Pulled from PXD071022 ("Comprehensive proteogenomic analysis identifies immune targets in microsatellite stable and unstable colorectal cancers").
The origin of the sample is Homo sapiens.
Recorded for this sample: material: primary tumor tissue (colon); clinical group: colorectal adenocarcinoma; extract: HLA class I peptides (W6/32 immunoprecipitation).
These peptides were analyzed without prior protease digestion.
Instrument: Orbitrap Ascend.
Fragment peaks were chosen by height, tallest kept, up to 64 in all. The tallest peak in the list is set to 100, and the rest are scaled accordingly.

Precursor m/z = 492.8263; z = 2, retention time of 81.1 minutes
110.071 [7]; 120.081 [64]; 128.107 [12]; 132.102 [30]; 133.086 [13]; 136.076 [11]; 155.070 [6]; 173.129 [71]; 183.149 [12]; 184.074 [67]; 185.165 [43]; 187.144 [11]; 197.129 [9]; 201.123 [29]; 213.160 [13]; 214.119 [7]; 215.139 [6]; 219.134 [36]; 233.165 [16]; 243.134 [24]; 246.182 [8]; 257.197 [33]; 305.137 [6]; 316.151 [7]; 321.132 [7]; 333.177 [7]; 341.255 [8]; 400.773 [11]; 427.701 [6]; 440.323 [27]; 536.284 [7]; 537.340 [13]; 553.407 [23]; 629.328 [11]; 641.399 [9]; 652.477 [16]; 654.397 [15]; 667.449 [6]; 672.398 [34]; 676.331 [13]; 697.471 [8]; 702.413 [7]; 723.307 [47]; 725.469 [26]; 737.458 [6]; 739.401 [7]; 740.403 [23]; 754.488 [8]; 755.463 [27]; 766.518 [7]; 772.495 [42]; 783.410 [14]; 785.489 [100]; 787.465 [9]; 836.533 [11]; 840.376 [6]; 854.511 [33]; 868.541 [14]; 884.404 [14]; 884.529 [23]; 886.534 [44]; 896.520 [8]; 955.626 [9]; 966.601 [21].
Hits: {"VLKVIVNSL": "99%"}
Mods: none | Monoisotopic mass: 983.6379 Da | Precursor error: +0.1 ppm | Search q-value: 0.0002 | Taxon: Homo sapiens | Order taken from the database: V1-L2
Fragment annotation: y1 = 132.102, y2 = 219.134, y3 = 333.177, y7 = 772.495, b2 = 213.160, b3 = 341.255, b4 = 440.323, b5 = 553.407, b6 = 652.477, b7 = 766.518, y2-H2O = 201.123, y3-NH3 = 316.151, y7-H2O = 754.488, y7-NH3 = 755.463, a2 = 185.165